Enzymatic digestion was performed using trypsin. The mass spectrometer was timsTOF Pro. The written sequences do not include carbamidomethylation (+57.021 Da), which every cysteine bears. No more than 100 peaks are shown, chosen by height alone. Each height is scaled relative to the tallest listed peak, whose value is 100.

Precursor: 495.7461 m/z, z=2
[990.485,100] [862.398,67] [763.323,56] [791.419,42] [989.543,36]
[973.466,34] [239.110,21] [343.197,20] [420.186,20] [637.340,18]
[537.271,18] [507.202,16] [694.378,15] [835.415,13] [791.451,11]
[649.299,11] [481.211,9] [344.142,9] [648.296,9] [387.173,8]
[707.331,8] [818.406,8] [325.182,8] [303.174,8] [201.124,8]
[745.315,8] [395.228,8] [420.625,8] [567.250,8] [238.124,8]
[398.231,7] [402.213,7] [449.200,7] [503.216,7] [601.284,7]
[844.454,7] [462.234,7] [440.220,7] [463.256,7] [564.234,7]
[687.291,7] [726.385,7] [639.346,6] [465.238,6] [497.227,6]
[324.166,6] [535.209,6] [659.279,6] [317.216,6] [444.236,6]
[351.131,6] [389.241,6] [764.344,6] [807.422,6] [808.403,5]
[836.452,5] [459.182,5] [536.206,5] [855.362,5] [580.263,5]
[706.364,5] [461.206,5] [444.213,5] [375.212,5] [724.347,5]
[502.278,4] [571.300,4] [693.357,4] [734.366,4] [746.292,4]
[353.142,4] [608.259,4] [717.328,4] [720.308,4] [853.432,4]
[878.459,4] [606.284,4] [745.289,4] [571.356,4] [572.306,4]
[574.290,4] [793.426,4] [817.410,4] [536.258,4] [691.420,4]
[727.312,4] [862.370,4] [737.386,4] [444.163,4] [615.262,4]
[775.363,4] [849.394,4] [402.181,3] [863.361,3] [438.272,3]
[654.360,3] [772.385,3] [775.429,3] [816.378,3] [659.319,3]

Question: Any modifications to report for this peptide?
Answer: No, there is none to report.

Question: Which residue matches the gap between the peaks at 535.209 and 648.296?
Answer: They sit 113.087 apart, and that matches leucine or isoleucine (L/I) (residue mass 113.084).

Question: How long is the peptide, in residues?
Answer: The peptide is 8 residues long.

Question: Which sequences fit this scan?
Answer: KVDIDYTH (0.99)

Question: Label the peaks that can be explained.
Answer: 239.110 y2-H2O, 325.182 b3-H2O, 343.197 b3, 344.142 DID internal, 402.181 y3-H2O, 420.186 y3, 438.272 b4-H2O, 535.209 y4, 571.300 b5, 648.296 y5, 734.366 b6, 745.315 y6-H2O, 763.323 y6, 807.422 a7, 817.410 b7-H2O, 835.415 b7, 862.398 y7, 990.485 p

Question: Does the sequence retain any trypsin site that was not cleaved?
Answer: Yes, 1; the enzyme did not cut after K1.

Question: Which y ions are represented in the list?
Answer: y3, y4, y5, y6 and y7.

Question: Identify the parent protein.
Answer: Elongation factor G (fusA, B8H414), residues 490 to 497.

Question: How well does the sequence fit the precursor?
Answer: Error -4.2 ppm vs. calculated m/z 495.7482.